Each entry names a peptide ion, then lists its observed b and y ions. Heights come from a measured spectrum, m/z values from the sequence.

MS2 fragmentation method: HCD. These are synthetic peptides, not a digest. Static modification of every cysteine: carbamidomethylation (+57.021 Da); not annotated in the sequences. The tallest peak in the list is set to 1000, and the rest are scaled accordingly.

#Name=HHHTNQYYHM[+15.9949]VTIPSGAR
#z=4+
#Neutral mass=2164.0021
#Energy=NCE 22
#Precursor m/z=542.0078
#Ion m/z	Height	Ion
244.135	619	y5^2+
390.210	95	y4
455.856	143	b10^3+
487.262	1000	y5
488.879	190	b11^3+
522.562	524	b12^3+
560.256	95	b13^3+
600.346	48	y6
609.763	95	b9^2+
676.655	48	y17^3+
701.394	143	y7
732.815	48	b11^2+
783.339	238	b12^2+
839.881	190	b13^2+

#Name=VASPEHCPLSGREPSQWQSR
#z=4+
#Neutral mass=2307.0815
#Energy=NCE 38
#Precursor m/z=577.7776
#Ion m/z	Height	Ion
171.113	200	b2
175.119	60	y1
258.145	20	b3
262.151	30	y2
390.210	40	y3
444.720	10	y7^2+
576.289	50	y4
608.957	80	y15^3+
615.802	50	y10^2+
659.318	220	y11^2+
684.322	50	y17^3+
704.347	20	y5
713.333	50	y18^3+
715.860	80	y12^2+
764.387	1000	y13^2+
791.379	30	y6
844.402	450	y14^2+
888.432	140	y7
912.932	230	y15^2+
977.453	110	y16^2+
1017.475	60	y8
1025.979	40	y17^2+

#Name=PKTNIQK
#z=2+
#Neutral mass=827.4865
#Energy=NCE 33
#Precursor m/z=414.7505
#Ion m/z	Height	Ion
147.113	750	y1
226.155	470	b2
275.171	280	y2
327.203	110	b3
366.224	90	y6^2+
388.255	170	y3
441.246	190	b4
502.298	100	y4
554.330	160	b5
603.346	1000	y5
731.441	610	y6

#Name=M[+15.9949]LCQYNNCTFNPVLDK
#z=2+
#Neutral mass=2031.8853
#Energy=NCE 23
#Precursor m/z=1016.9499
#Ion m/z	Height	Ion
147.113	182	y1
262.140	455	y2
375.224	545	y3
421.157	364	b3
549.216	273	b4
571.345	1000	y5
685.388	455	y6
712.279	273	b5
826.322	182	b6
832.456	182	y7
886.890	545	y14^2+
933.504	182	y8
1093.535	273	y9
1207.578	273	y10
1321.620	455	y11
1462.555	273	b11
1484.684	273	y12
1612.742	182	y13

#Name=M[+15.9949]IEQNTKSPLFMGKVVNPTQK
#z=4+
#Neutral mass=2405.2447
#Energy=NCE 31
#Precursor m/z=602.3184
#Ion m/z	Height	Ion
147.113	833	y1
261.127	381	b2
275.171	310	y2
376.219	95	y3
390.169	143	b3
457.277	167	y8^2+
473.272	762	y4
485.788	381	y9^2+
486.943	333	y13^3+
515.953	95	y14^3+
518.228	71	b4
523.253	119	b9^2+
541.274	71	b14^3+
551.308	452	y10^2+
558.652	95	y15^3+
574.297	119	b15^3+
587.315	1000	y5
592.334	71	y16^3+
607.320	143	b16^3+
624.842	881	y11^2+
630.349	190	y17^3+
632.271	71	b5
673.035	214	y18^3+
681.384	262	y12^2+
686.383	976	y6
716.049	952	y19^3+
729.911	738	y13^2+
733.319	71	b6
753.744	214	y20^3+
773.427	786	y14^2+
785.452	738	y7
811.407	143	b14^2+
837.474	143	y15^2+
913.547	143	y8
970.568	333	y9
1101.609	167	y10